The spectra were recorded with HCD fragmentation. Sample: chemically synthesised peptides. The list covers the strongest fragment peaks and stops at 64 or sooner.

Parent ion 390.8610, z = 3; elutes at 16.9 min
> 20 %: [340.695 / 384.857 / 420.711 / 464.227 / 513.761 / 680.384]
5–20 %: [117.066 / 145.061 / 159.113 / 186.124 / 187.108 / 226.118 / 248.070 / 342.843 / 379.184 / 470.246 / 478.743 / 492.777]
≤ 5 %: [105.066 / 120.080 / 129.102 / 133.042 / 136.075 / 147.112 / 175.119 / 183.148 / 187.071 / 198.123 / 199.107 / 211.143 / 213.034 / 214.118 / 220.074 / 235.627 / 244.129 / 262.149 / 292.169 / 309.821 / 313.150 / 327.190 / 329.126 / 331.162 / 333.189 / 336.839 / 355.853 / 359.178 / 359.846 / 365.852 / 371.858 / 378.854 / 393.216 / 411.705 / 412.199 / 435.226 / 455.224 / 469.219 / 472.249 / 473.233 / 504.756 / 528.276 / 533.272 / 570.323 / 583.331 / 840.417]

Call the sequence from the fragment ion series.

With m/z 390.8610 and charge 3+, the precursor has a neutral mass of 1169.561 Da.

y ladder as read from the C-terminus, with water plus a proton (19.018) as the base:
y1 175.119: +156.101 = R
y2 262.149: +87.030 = S
y3 333.189: +71.040 = A
y4 470.246: +137.057 = H
y5 583.331: +113.085 = L/I
y6 680.384: +97.053 = P
y7 840.417: +160.033 = C(+57.02)
Going from the last y ion to the whole peptide (MH+): 330.15 = unidentified residues

b series, reading in from the N-terminus, initial value a proton (1.007):
b2 145.061: +144.054 = a gap that could be G + S
b3 244.129: +99.068 = V
b4 331.162: +87.033 = S

Sequence with mass gaps: [144.054]VSC[+57.0215]PLHASR. Mass does not tell L from I, so L stands for either.

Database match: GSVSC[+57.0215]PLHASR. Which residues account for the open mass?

- GS: calculated 144.053, observed 144.054
The whole peptide comes to 1169.561 Da, against 1169.561 measured.

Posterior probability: 99%
Assignments: a2 (117.07), imm C(cam) (133.04), b2 (145.06), int SV-28 (159.11), y1 (175.12), int PL-28 (183.15), int SV (187.11), int PL (211.14), int SC[+57.0215]-28 (220.07), b3-18 (226.12), y4(2+) (235.63), b3 (244.13), int SC[+57.0215] (248.07), y2 (262.15), y5(2+) (292.17), y8(3+) (309.82), b4-18 (313.15), b4 (331.16), y3 (333.19), y6(2+) (340.70), y9(3+) (342.84), prec-18(3+) (384.86), y7-18(2+) (411.71), y7-17(2+) (412.20), y7(2+) (420.71), y8(2+) (464.23), y4 (470.25), y9-18(2+) (504.76), y9(2+) (513.76), y5 (583.33), y6 (680.38), y7 (840.42)